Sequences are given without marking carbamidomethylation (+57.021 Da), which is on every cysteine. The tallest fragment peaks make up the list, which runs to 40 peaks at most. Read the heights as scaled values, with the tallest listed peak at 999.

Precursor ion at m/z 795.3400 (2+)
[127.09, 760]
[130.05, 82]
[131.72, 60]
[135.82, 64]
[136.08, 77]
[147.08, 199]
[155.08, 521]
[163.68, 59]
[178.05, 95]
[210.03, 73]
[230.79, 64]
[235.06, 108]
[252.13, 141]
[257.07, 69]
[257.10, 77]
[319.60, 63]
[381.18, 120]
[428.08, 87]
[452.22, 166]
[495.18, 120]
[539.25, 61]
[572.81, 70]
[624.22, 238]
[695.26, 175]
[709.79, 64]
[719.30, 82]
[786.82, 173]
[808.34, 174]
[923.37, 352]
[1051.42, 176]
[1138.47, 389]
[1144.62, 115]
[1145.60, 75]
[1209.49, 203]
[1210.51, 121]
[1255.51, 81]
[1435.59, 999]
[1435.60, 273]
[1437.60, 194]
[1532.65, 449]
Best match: GPPEASQDLAECCR, confident, 99%
Modified residues: only the fixed ones
Calculated monoisotopic mass: 1588.6610 Da
Precursor error: +2.8 ppm
Share of listed intensity explained: 62%
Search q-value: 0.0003
Precursor neutral mass: 1588.665 Da
Termini: one end was not made by the enzyme
Stretches of unproven order: C13-R14
Assignments:
mz,ion
495.18,y3
624.22,y4
695.26,y5
808.34,y6
923.37,y7
1051.42,y8
1138.47,y9
1209.49,y10
1435.60,y12
1532.65,y13
155.08,b2
252.13,b3
381.18,b4
452.22,b5
539.25,b6
1255.51,b12
709.79,y12-NH3^2
127.09,a2
786.82,p-NH3^2

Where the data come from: Species: Homo sapiens. The study asks how the ubiquitin ligase adaptor SPOP modifies ZMYND8 in clear cell renal cell carcinoma and drives mTOR inhibitor resistance. For this dataset, tagged ZMYND8 was co-expressed with ubiquitin and SPOP in 293T cells and immunopurified (anti-HA or anti-Flag) to map ubiquitination sites. Digestion: trypsin. The experiment used LTQ Orbitrap Elite as its mass spectrometer. The software merged each recognised isotope cluster into one peak at charge 1.